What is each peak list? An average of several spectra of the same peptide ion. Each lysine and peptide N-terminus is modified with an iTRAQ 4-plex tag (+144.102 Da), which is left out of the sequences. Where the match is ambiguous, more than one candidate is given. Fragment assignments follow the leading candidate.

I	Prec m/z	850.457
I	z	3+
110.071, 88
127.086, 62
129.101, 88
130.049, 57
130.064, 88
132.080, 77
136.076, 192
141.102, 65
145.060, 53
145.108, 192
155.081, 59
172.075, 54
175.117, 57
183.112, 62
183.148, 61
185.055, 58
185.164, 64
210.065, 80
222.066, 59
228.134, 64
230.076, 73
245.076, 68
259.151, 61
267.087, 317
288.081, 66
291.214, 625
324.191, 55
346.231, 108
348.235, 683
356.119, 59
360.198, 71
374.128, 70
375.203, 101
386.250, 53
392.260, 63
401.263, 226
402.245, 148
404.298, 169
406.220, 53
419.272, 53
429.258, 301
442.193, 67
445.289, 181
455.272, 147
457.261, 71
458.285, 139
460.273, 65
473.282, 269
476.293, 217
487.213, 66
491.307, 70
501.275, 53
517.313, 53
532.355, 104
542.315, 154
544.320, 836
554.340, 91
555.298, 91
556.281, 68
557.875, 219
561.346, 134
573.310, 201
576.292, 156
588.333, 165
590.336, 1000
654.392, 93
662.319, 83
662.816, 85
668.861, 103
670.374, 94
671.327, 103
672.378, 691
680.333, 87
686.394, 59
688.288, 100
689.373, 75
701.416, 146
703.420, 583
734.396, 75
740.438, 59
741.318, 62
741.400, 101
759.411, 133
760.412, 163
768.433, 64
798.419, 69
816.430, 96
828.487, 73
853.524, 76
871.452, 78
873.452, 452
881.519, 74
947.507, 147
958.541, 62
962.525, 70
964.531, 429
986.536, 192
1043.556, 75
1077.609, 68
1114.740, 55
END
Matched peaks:
145.060	internal-SG
145.108	whole tag
228.134	internal-IN
230.076	internal-ND
259.151	b1
291.214	y1
348.235	y2
360.198	b2
374.128	internal-GSND
375.203	internal-INF
445.289	a3
455.272	b3-H2O
458.285	y3-H2O
473.282	b3
476.293	y3
544.320	b4
573.310	y4-NH3
590.336	y4
672.378	b5
686.394	y5-NH3
703.420	y5
741.400	b6-H2O
759.411	b6
798.419	b7-H2O
816.430	b7
873.452	b8
947.507	y7-NH3
958.541	a9
964.531	y7
986.536	b9
1043.556	b10
1077.609	y8
Rank 1: NTLAQSGGLGSNDLINFLNQGK
Reliability: 0.99
Competing matches: none
Calculated mass: 2548.3489 Da; Cleavages seen: 17 of 21; Organism: Plasmodium falciparum; Residues whose order the peaks leave open: S11-L14, N16-F17

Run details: Sample: Plasmodium falciparum. Fragmented using HCD.